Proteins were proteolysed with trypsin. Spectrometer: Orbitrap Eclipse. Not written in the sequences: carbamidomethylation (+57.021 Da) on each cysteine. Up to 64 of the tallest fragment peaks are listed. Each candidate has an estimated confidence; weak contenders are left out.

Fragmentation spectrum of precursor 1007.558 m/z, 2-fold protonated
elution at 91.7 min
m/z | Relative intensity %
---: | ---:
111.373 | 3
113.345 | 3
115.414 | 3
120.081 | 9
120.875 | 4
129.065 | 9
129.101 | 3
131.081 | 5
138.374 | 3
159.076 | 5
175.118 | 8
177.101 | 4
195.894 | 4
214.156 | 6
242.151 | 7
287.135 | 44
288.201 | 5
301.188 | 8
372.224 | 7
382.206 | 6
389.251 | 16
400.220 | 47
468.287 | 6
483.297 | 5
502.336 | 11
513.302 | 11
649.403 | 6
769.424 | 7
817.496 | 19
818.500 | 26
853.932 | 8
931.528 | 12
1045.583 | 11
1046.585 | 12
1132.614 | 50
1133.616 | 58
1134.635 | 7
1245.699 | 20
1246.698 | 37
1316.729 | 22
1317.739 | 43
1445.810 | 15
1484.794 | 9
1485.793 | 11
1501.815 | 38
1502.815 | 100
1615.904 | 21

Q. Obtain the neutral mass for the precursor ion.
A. It is 2013.101 Da, since (m/z − 1.00728) × 2 gives that value.

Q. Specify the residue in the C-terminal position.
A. That is arginine (R).

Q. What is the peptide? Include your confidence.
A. {"SAQLIGQAISNNPAFITLR": "99%"}

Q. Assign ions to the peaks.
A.
  120.08 imm. F
  131.08 a2
  159.08 b2
  175.12 y1
  214.16 int. QL-CO
  242.15 int. QL
  287.14 b3
  288.20 y2
  372.22 y3-NH3
  382.21 b4-H2O
  389.25 y3
  400.22 b4
  502.34 y4
  513.30 b5
  649.40 y5
  769.42 b8
  817.50 y7
  931.53 y8
  1045.58 y9
  1046.59 y9 M+1
  1132.61 y10
  1133.62 y10 M+1
  1245.70 y11
  1316.73 y12
  1484.79 y14-NH3
  1485.79 y14-NH3 M+1
  1501.82 y14

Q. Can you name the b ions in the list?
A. b2, b3, b4, b5 and b8.

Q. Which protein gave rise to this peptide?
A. Prohibitin (KIW84_032909, A0A9D5AZA5, Pisum sativum), residues 168 to 186 (not unique: other genes encoding it, 3).

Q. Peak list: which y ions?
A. y1, y2, y3, y4, y5, y7, y8, y9, y10, y11, y12 and y14.

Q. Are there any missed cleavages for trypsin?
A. Count: 0.